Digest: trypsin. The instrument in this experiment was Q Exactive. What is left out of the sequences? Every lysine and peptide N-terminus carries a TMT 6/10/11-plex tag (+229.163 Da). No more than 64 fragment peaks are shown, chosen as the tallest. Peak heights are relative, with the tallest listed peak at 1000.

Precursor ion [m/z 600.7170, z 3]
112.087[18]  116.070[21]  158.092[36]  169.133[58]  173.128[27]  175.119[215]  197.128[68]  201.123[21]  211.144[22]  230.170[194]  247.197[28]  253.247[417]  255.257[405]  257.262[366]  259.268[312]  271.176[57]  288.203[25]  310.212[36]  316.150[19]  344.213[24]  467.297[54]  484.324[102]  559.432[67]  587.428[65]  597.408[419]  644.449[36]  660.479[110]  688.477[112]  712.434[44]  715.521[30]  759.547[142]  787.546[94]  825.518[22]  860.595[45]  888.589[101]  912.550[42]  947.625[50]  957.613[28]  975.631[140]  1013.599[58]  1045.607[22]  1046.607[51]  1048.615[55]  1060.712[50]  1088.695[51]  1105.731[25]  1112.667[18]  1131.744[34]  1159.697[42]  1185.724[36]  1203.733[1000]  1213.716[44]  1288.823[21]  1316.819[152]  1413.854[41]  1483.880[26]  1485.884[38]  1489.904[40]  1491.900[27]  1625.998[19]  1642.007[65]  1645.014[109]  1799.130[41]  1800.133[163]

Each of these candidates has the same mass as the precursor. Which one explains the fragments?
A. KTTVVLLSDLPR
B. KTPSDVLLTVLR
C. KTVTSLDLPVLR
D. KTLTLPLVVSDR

Option: C; peptide: KTVTSLDLPVLR. Matched fragment ions of the b and y series: 8 for A, 8 for B, 17 for C and 6 for D.

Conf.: very strong, 99%
What each peak is: imm. R-17 (112.087) | y1-17 (158.092) | int(PV-28) (169.133) | int(TV-28) (173.128) | y1 (175.119) | int(PV) (197.128) | int(TV) (201.123) | int(LP) (211.144) | cleaved tag (230.170) | y2-17 (271.176) | y2 (288.203) | int(LPV) (310.212) | int(SLD) (316.150) | y4-17 (467.297) | y4 (484.324) | a1 (559.432) | b1 (587.428) | y5 (597.408) | a2 (660.479) | b2 (688.477) | y6 (712.434) | a3 (759.547) | b3 (787.546) | y7 (825.518) | a4 (860.595) | b4 (888.589) | y8 (912.550) | a5 (947.625) | b5-18 (957.613) | b5 (975.631) | y9 (1013.599) | y10 (1112.667) | b7-18 (1185.724) | b7 (1203.733) | y11 (1213.716) | a8 (1288.823) | b8 (1316.819) | parent (1800.133)